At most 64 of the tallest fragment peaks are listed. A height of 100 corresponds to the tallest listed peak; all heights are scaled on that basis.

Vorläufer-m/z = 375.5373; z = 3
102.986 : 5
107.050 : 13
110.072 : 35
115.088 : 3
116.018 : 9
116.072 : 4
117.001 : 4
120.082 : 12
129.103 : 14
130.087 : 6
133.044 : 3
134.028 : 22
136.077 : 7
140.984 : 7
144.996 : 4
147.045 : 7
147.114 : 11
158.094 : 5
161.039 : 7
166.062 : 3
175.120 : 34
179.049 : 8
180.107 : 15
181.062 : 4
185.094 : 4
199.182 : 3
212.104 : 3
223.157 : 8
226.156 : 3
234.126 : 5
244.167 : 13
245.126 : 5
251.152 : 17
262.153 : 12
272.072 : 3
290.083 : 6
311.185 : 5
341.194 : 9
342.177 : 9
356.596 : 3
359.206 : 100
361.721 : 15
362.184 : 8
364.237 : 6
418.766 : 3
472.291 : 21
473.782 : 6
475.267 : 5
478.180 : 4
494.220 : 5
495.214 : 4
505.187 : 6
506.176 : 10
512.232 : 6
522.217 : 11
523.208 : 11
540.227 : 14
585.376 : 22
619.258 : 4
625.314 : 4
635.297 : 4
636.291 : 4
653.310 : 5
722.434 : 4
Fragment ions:
175.120	y1 +R
262.153	y2 +S
359.206	y3 +P
180.107	y3^2
472.291	y4 +L
585.376	y5 +L
722.434	y6 +H
361.721	y6^2
290.083	b2 +C(cam)Q(deam)
540.227	b4 +LH
653.310	b5 +L
158.094	y1-NH3
245.126	y2-NH3
341.194	y3-H2O
342.177	y3-NH3
473.782	y8-H2O^2
272.072	b2-H2O
522.217	b4-H2O
635.297	b5-H2O
636.291	b5-NH3
133.044	a1
512.232	a4
625.314	a5
185.094	int PS
223.157	int LH-CO
251.152	int LH
364.237	int LHL
110.072	immonium H
Peptide: C(cam)Q(deam)LHLLPSR - 0.99
Mods: carbamidomethylation on C1 and deamidation on Q2
Theoretical neutral mass: 1123.5808 Da
Matched intensity: 61%
Backbone bonds with an ion: 7 of 8
Source protein: Guanine nucleotide-exchange factor SEC12 (PREB, Q9HCU5)
Position in protein: 378-386

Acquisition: Source organism: Homo sapiens. Recorded for this sample: method: Q Exactive, LC-MS/MS. Enzyme used for proteolysis: trypsin. Spectra were acquired by HCD fragmentation.